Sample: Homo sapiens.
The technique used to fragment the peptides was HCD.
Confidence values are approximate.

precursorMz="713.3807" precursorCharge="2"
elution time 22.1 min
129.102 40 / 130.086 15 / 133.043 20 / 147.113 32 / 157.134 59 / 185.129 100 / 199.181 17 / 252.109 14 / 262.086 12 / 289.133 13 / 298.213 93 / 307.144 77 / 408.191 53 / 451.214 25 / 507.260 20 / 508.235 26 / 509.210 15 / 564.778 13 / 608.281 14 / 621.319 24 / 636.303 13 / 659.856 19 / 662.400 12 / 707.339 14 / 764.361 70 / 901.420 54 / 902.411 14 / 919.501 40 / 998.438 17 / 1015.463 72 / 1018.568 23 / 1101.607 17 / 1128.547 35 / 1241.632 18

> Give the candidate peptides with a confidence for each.
ALLINHGAEVTC[Carbamidomethyl]K [99%]

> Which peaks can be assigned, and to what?
129.102: y1-H2O+
130.086: y1-NH3+
133.043: immonium C(cam)
147.113: y1+
157.134: a2+
185.129: b2+
252.109: internal-NH
262.086: internal-TC[Carbamidomethyl]
289.133: y2-H2O+
298.213: b3+
307.144: y2+
408.191: y3+
451.214: y8++
507.260: y4+
508.235: y9++
564.778: y10++
621.319: y11++
636.303: y5+
662.400: b6+
707.339: y6+
764.361: y7+
901.420: y8+
919.501: b9+
998.438: y9-NH3+
1015.463: y9+
1018.568: b10+
1101.607: b11-H2O+
1128.547: y10+
1241.632: y11+

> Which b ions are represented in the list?
b2, b3, b6, b9 and b10.

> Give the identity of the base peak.
Peak m/z 185.129 -> b2+: the first 2 residues (AL), charge 1+.